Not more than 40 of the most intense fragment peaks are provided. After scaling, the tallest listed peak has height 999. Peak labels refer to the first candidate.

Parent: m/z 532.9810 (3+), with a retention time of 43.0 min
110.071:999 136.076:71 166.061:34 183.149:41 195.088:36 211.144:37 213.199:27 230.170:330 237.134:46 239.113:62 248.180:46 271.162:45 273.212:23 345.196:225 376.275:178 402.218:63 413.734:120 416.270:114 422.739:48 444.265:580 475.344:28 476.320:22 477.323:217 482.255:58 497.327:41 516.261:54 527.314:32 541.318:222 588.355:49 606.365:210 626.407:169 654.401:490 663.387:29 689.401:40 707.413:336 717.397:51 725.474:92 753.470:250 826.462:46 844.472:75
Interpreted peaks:
mz,ion
110.071,imm(H)
444.265,b2
654.401,b4
707.413,y4
230.170,tag ion
753.470,b5
345.196,b1
541.318,b3
477.323,y2
606.365,y3
376.275,y1
626.407,a4
413.734,y5-18^2+
416.270,a2
725.474,a5
844.472,y5
239.113,HT internal
588.355,y3-18
422.739,y5^2+
826.462,y5-18
237.134,VH internal
183.149,PI-28 internal
689.401,y4-18
211.144,PI internal
Top hit: [TMT6plex]-DVPIVHTETK[TMT6plex], near certain, 99%
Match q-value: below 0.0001
From protein: Protein 4.1 (EPB41, F6UPJ3)
Precursor neutral mass: 1595.921 Da

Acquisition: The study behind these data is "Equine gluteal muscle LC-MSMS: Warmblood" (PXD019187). Species of origin: Equus caballus. Conditions of this sample: strain: Warmblood; material: gluteus medius muscle; mixed groups: myofibrillar myopathy and control horses in one TMT10 set; extract: RIPA buffer protein extract, tryptic peptides. Cleavage enzyme: trypsin. Analysis was carried out on Q Exactive HF.